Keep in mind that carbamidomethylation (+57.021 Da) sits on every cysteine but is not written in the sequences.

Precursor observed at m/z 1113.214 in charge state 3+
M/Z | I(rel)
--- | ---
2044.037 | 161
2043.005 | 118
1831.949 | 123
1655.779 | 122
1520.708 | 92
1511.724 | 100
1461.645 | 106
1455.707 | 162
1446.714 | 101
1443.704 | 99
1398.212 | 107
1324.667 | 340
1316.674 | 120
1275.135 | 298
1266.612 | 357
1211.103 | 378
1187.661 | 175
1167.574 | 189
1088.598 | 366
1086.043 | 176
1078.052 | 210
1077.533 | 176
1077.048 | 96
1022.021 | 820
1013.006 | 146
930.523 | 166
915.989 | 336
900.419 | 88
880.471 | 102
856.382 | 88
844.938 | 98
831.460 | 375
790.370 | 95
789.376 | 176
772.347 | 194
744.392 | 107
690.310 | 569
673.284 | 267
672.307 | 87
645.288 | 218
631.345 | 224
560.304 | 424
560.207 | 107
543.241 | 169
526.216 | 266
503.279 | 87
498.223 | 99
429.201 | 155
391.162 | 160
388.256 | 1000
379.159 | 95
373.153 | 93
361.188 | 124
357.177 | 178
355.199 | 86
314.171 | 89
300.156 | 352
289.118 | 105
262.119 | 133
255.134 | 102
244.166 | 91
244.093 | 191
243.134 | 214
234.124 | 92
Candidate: DALENFVQSYQPDAASREEVGTVSLAGDGIAK (high, 99%)
Chemical formula: C143H225N39O53; Calculated mass: 3336.6110 Da; Bonds covered: 20 of 31; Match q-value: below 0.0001
Ions assigned: 388.256 y4 | 503.279 y5 | 560.304 y6 | 631.345 y7 | 831.460 y9 | 930.523 y10 | 1088.598 y12 | 1187.661 y13 | 844.938 y17²⁺ | 880.471 y18²⁺ | 915.989 y19²⁺ | 2043.005 y21 | 1022.021 y21²⁺ | 1086.043 y22²⁺ | 1167.574 y23²⁺ | 1211.103 y24²⁺ | 1275.135 y25²⁺ | 1324.667 y26²⁺ | 1398.212 y27²⁺ | 300.156 b3 | 429.201 b4 | 543.241 b5 | 690.310 b6 | 789.376 b7 | 1013.006 y21-H2O²⁺ | 1077.048 y22-H2O²⁺ | 1077.533 y22-NH3²⁺ | 1266.612 y25-NH3²⁺ | 1446.714 y28-NH3²⁺ | 526.216 b5-NH3 | 672.307 b6-H2O | 673.284 b6-NH3 | 772.347 b7-NH3 | 900.419 b8-NH3 | 234.124 int. NF-CO | 243.134 int. LE | 244.093 int. EN | 262.119 int. NF | 314.171 int. ALE | 357.177 int. LEN | 361.188 int. NFV | 373.153 int. ENF-H2O | 379.159 int. QSY | 391.162 int. ENF

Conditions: This one is from Streptomyces peucetius subsp. caesius. The peptides result from digestion with trypsin. Spectra were acquired by HCD fragmentation; the instrument was Q Exactive HF.